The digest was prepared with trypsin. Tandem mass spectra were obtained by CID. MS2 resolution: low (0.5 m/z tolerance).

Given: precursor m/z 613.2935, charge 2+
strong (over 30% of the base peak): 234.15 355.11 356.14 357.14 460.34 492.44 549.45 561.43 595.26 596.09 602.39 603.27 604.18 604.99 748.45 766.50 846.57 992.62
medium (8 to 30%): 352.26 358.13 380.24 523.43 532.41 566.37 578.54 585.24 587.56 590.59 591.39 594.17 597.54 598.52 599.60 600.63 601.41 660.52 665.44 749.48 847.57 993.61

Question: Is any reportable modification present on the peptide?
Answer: No, there is none to report.

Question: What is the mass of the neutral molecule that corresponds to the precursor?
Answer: Take the m/z, subtract 1.00728, multiply what remains by 2, and you get 1224.572 Da.

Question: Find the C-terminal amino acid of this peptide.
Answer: Lysine, written K.

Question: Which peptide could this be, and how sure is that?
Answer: GANHGEVTPESK
Certainty: confident, 99%
Not ruled out: none

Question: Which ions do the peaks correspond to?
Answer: {"y2": 234.15, "a4": 352.26, "b4": 380.24, "y4": 460.34, "y9^2": 492.44, "y10^2": 549.45, "y5": 561.43, "b6": 566.37, "y11^2": 585.24, "precursor-H2O^2": 604.18, "y6": 660.52, "b7": 665.44, "b8-H2O": 748.45, "b8": 766.50, "y8": 846.57, "y8+i": 847.57, "b10": 992.62, "b10+i": 993.61}